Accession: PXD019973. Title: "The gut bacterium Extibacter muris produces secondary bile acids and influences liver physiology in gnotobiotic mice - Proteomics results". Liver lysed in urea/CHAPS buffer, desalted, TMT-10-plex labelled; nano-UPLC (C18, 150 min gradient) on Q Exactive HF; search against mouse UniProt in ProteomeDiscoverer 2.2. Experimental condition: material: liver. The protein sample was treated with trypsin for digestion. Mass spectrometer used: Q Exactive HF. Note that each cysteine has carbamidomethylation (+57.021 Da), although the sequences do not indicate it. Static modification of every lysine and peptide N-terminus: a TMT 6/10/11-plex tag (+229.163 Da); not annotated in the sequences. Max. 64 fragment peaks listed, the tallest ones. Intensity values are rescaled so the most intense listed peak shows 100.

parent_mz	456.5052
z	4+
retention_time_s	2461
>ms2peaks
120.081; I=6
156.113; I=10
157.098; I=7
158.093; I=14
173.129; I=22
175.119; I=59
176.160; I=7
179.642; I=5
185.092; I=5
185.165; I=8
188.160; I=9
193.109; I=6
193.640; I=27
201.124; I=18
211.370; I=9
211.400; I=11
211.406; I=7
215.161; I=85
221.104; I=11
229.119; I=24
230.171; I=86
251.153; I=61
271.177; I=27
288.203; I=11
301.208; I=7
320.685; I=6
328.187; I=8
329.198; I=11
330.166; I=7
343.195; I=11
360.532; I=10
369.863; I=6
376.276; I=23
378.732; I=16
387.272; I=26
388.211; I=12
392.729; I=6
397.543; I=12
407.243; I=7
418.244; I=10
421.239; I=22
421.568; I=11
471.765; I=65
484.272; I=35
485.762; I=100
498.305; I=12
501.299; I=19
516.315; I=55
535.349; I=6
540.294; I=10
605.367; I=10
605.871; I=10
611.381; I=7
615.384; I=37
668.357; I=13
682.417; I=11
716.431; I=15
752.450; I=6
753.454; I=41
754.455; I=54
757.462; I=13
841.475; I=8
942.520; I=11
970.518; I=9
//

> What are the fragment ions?
internal VG 157.098, y1-NH3 158.093, internal TV-CO 173.129, y1 175.119, internal PS 185.092, b1++ 193.640, internal TV 201.124, internal VE 229.119, tag ion 230.171, b2++ 251.153, y2-NH3 271.177, y2 288.203, internal VEV 328.187, internal TVE 330.166, b4++ 343.195, b8+++ 369.863, y3 387.272, b5++ 392.729, y7-H2O++ 418.244, b6++ 421.239, b2-NH3 484.272, b7++ 485.762, y4-H2O 498.305, b2 501.299, y4 516.315, y5 615.384, b4-NH3 668.357, y6 716.431, b6 841.475, a7 942.520, b7 970.518

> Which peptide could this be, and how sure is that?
{"RDPSVGEHTVEVLR": 0.99}

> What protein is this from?
Alpha-methylacyl-CoA racemase (Amacr, O09174), residues 341 to 354.